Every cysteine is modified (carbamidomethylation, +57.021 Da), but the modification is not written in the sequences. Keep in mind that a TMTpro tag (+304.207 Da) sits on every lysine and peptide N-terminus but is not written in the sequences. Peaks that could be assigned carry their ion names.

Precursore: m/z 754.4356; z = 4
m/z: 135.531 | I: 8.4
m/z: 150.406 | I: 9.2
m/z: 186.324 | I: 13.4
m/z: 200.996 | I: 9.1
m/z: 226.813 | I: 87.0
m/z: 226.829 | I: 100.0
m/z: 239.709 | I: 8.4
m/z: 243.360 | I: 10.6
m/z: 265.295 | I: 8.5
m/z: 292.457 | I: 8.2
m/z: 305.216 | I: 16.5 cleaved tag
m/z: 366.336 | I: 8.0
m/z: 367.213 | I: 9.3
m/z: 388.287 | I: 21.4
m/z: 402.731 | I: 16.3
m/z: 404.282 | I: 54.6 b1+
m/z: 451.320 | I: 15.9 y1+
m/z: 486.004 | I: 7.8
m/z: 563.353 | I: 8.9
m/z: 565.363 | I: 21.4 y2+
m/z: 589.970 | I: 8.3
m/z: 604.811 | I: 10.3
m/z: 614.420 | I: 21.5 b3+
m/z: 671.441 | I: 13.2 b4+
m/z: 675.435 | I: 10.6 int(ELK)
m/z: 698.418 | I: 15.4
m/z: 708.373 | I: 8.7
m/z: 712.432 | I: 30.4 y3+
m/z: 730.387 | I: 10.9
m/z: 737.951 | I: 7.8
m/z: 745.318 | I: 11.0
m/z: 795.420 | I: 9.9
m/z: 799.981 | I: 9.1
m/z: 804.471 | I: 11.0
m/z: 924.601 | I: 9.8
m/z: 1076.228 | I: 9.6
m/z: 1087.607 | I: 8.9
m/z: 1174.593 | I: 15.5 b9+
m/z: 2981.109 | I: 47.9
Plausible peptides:
  VPIGGSDDELEELKVLFNK (prob. 0.90)
Monoisotopic mass: 3013.7157 Da | Precursor error: -0.8 ppm | Explained intensity: 28% | Backbone bonds with an ion: 7 of 18 | Source protein: histidine kinase (ragB, Q6MHZ1) | Organism: Bdellovibrio bacteriovorus | Stretches of unproven order: P2-I3, G5-E9, L10-L16

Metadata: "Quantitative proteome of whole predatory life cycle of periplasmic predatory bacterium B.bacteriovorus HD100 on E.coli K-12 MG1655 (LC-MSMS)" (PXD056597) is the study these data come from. This sample is of Bdellovibrio bacteriovorus HD100 origin. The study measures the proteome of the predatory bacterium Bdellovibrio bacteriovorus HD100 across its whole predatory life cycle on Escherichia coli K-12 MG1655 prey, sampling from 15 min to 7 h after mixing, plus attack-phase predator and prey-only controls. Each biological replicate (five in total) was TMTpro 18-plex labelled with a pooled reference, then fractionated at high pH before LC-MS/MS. The sample: strain: HD100 and K-12 MG1655; material: cell pellet; genotype: wild type; medium: Ca/HEPES buffer. The proteins were cleaved with trypsin. What were the spectra measured on? Orbitrap Fusion Lumos.